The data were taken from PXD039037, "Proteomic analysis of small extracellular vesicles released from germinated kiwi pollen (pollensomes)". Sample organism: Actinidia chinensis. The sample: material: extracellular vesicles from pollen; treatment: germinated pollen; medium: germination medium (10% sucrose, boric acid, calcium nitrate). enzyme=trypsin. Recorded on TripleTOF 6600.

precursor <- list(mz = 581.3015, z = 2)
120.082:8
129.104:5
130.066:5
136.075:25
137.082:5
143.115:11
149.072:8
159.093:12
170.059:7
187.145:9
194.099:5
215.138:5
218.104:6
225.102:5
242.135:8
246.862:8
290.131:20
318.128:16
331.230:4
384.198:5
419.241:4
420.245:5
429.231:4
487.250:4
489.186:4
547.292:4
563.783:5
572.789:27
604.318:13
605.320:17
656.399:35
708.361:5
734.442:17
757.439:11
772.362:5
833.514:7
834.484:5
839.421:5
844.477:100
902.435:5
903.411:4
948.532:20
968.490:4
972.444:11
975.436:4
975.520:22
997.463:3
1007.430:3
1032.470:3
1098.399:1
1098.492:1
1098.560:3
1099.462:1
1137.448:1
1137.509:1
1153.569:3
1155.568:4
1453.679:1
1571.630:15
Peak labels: y(3) (331.230), y(6) (656.399), y(7) (757.439), y(8) (844.477), y(9) (975.520), b(2) (318.128), y(1)-H2O (129.104), y(4)-NH3 (429.231), a(2) (290.131), prec-NH3 2+ (572.789), imm W (159.093)
Peptide: WMSTPLDIAK [near certain]
Molecular formula: C53H84N12O15S; Monoisotopic mass: 1160.5900 Da; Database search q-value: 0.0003; Organism: Actinidia chinensis; Neutral mass: 1160.588 Da; Residues the ladder does not order: P5-D7, I8-K10
Probable second peptide in the scan: GYDLHSVEAYGQMLR, charge 3, m/z 580.28; its peaks: y(3) (419.241), b(7) (772.362), b(9) (972.444), y(10) (1153.569)